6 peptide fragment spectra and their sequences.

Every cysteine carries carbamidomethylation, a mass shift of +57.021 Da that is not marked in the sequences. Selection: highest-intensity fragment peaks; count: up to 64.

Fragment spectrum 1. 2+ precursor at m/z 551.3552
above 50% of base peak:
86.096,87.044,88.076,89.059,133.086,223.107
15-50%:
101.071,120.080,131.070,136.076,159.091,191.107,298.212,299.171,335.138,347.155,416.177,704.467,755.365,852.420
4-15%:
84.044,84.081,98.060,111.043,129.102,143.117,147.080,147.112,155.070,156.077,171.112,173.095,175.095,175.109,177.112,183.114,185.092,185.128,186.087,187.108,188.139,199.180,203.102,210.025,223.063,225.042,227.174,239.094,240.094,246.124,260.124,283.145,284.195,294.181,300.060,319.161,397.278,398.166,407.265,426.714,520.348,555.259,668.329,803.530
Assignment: LGQVAILLFK
Certainty: good, 95%
Modifications: none
Error: +0.1 ppm
Observed mass: 1100.696 Da
Annotated peaks: imm(Q-NH3) at 84.04; imm(K-NH3) at 84.08; imm(L/I) at 86.10; imm(Q) at 101.07; imm(F) at 120.08; y1-H2O at 129.10; a2 at 143.12; y1 at 147.11; b2 at 171.11; int. VAI at 284.20; y2 at 294.18; int. AIL at 298.21; b3 at 299.17; int. VAIL at 397.28; y3 at 407.27; y4 at 520.35; y6 at 704.47; y7 at 803.53

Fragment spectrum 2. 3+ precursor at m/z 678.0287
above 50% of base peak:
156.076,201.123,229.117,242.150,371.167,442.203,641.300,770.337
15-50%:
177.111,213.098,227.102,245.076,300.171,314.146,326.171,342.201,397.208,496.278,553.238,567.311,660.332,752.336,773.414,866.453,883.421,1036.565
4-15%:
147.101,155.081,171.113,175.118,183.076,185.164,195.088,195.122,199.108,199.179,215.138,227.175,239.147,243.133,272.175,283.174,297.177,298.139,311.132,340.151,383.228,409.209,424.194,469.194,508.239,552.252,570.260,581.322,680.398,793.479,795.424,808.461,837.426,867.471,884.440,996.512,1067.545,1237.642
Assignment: DLLQPEVAVALLEAQAGTGH
Certainty: firm, 99%
Modifications: none
Error: +0.3 ppm
Observed mass: 2031.064 Da
Annotated peaks: y1 at 156.08; int. VA at 171.11; y2-H2O at 195.09; int. PE-CO at 199.11; int. LL-CO at 199.18; a2 at 201.12; y2 at 213.10; int. LE-CO at 215.14; int. PE at 227.10; int. LL at 227.18; b2 at 229.12; int. LQ at 242.15; int. LE at 243.13; y3 at 314.15; int. PEV at 326.17; b3 at 342.20; y4 at 371.17; int. PEVA at 397.21; y5-H2O at 424.19; y5 at 442.20; int. PEVAV at 496.28; y6-H2O at 552.25; y6-NH3 at 553.24; b5 at 567.31; y6 at 570.26; y7 at 641.30; y8-H2O at 752.34; y8 at 770.34; b7 at 795.42; y17-NH3^2+ at 837.43; b8 at 866.45; y9 at 883.42; y10 at 996.51; b10 at 1036.57; y11 at 1067.55; y13 at 1237.64

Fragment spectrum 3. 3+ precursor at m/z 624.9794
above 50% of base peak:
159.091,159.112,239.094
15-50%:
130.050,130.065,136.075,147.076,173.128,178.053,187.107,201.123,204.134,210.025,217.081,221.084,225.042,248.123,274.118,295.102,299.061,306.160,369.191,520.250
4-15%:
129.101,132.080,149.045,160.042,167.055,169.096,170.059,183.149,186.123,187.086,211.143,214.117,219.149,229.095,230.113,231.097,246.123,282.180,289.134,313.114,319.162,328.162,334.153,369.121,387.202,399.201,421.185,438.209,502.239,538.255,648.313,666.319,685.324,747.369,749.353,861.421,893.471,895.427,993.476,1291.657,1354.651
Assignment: ISWFVNNVEVHTAQTQ
Certainty: good, 90%
Modifications: none
Error: -0.1 ppm
Observed mass: 1871.916 Da
Annotated peaks: y1-NH3 at 130.05; y1 at 147.08; imm(W) at 159.09; a2 at 173.13; b2 at 201.12; y2-H2O at 230.11; y2-NH3 at 231.10; y2 at 248.12; int. VNN at 328.16; b3-H2O at 369.19; b3 at 387.20; int. SWF at 421.19; int. HTAQ at 438.21; int. SWFV at 520.25; y6 at 685.32; b7 at 861.42; y8-H2O at 895.43

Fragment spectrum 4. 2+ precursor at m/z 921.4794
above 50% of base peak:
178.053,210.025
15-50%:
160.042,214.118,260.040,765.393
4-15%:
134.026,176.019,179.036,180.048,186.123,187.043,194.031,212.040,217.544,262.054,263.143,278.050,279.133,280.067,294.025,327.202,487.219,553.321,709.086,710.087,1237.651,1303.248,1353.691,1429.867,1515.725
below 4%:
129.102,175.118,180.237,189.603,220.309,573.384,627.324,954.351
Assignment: NVIYDSSGLKPDHIQR
Certainty: good, 85%
Modifications: none
Error: +0.6 ppm
Observed mass: 1840.944 Da
Annotated peaks: y1 at 175.12; a2 at 186.12; b2 at 214.12; b3 at 327.20; y4 at 553.32; y6 at 765.39; y11 at 1237.65; y13 at 1515.73

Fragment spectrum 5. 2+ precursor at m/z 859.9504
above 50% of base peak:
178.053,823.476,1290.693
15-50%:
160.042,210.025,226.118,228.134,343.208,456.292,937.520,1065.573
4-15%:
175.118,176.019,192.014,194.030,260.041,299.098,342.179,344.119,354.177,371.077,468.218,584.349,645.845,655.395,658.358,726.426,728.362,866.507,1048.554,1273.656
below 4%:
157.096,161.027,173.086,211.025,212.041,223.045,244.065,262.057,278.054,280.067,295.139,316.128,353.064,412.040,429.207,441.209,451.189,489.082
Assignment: LNNSPQQNPAAQLPAR
Certainty: firm, 99%
Modifications: none
Error: +0.2 ppm
Observed mass: 1717.886 Da
Annotated peaks: y1 at 175.12; int. PQ at 226.12; b2 at 228.13; b3 at 342.18; y3 at 343.21; int. PQQ at 354.18; b4 at 429.21; int. SPQQ at 441.21; y4 at 456.29; int. PQQN at 468.22; y5 at 584.35; y12^2+ at 645.85; y6 at 655.40; y7 at 726.43; y8 at 823.48; y9 at 937.52; y10-NH3 at 1048.55; y10 at 1065.57; y12-NH3 at 1273.66; y12 at 1290.69

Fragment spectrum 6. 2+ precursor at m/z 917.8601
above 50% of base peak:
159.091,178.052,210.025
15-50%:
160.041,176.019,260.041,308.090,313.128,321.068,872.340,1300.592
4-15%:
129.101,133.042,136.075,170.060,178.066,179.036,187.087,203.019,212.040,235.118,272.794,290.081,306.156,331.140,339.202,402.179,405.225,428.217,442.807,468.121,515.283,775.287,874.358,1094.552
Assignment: GSWACCQLPHAVCCE
Certainty: good, 90%
Modifications: only the fixed ones
Error: +0.1 ppm
Observed mass: 1833.706 Da
Annotated peaks: imm(C(cam)) at 133.04; imm(W) at 159.09; y2-H2O at 290.08; int. PHA at 306.16; y2 at 308.09; b3-H2O at 313.13; b3 at 331.14; int. QLP at 339.20; b4 at 402.18; int. PHAV at 405.23; y3 at 468.12; y6 at 775.29; y7 at 872.34

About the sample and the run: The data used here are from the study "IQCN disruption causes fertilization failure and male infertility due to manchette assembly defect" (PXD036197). Organism of origin: Mus musculus. The digest was prepared with trypsin. Recorded on Q Exactive HF. The peak lists were processed by MaxQuant, which moves fragments of known charge to their 1+ m/z.